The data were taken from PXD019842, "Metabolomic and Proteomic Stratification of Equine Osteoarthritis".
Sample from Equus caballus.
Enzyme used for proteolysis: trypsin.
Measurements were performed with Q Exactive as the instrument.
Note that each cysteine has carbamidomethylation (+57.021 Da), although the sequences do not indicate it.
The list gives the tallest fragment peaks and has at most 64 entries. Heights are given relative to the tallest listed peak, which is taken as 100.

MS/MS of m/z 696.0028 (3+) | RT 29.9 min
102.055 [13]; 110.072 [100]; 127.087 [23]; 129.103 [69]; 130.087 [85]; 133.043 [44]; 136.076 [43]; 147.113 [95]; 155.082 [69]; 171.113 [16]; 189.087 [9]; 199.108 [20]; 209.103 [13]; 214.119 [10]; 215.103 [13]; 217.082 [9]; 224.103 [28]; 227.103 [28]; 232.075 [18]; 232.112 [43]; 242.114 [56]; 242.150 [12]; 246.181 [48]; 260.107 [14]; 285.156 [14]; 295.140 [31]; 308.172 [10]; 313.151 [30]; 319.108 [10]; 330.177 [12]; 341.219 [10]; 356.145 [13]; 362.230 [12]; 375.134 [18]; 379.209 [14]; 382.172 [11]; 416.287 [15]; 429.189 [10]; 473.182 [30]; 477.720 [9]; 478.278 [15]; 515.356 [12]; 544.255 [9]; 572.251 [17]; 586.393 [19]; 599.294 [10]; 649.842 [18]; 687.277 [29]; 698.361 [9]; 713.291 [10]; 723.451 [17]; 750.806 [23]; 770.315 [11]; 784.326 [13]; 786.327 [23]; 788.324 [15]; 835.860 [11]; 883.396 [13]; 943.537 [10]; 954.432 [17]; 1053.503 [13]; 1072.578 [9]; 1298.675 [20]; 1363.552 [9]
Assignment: PGSACVDTPEEGYHAVAVVK
Assignment confidence: almost certain, 99%
Chemical formula: C90H140N24O31S | Calculated monoisotopic mass: 2084.9837 Da | Intensity explained: 92% | Backbone bonds with an ion: 15 of 19 | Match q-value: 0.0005 | From protein: Serotransferrin (TF, A0A5F5PPA5) | Position in protein: 441-460
Peak identities: 110.072 Imm-H, 147.113 y1, 130.087 y1-17, 129.103 y1-18, 155.082 b2, 242.114 b3, 246.181 y2, 133.043 Imm-C(cam), 232.112 int(CV-28), 136.076 Imm-Y, 295.140 b4-18, 313.151 b4, 473.182 b5, 687.277 b7, 227.103 int(PE), 224.103 b3-18, 786.327 b15(2+), 750.806 b14(2+), 127.087 a2, 1298.675 y12, 199.108 int(TP), 586.393 y6, 649.842 y12(2+), 375.134 int(CVD), 232.075 int(AC), 572.251 b6, 723.451 y7, 171.113 int(AV), 788.324 b8, 416.287 y4, 260.107 int(CV), 379.209 int(HAVA), 285.156 a4, 356.145 int(PEE), 209.103 int(HA), 102.055 Imm-E, 215.103 int(VD), 362.230 y7(2+), 242.150 int(AVA), 515.356 y5, 835.860 b16(2+), 770.315 b8-18, 308.172 int(HAV), 943.537 y9, 429.189 int(GYHA), 713.291 int(PEEGYH), 319.108 int(SAC), 341.219 int(AVAV), 214.119 a3, 1072.578 y10, 217.082 int(DT), 544.255 a6, 1363.552 b13, 189.087 int(DT-28)